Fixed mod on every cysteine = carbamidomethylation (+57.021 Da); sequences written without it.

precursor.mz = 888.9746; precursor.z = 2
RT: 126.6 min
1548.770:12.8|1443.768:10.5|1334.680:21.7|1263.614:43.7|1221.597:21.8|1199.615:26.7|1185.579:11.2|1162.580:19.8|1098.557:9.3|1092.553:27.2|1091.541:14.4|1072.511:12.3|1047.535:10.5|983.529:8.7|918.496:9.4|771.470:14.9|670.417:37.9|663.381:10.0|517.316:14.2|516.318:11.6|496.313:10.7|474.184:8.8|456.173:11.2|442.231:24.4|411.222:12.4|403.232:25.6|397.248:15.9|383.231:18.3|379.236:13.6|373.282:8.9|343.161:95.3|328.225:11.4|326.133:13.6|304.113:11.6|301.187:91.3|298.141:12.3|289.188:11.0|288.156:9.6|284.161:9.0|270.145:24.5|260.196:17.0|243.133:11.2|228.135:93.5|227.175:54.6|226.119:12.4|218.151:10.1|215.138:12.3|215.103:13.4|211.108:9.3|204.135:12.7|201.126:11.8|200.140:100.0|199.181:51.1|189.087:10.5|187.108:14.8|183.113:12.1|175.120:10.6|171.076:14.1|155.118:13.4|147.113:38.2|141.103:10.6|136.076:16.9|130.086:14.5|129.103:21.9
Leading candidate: LLTSVTDEM[+15.9949]TPAEILK 99%
Formula: C77H133N17O28S; Calculated monoisotopic mass: 1775.9227 Da; Mass error: +6.7 ppm; Protein match: Eukaryotic translation initiation factor 3 30 kDa subunit (eif-3.j, Q9XWP7)
Matched peaks: 227.175 b2, 199.181 a2, 1263.614 y11, 147.113 y1, 670.417 y6, 1199.615 y11-64, 270.145 int(TPA), 129.103 y1-18, 1162.580 y10, 260.196 y2, 397.248 b4-18, 771.470 y7, 130.086 y1-17, 411.222 int(PAEI), 298.141 int(PAE), 328.225 b3, 496.313 b5-18, 1047.535 y9, 288.156 int(TSV), 918.496 y8, 373.282 y3

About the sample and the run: Organisms in this study: Caenorhabditis elegans and Homo sapiens. For digestion, trypsin was used. Data were collected with HCD fragmentation on Q Exactive HF.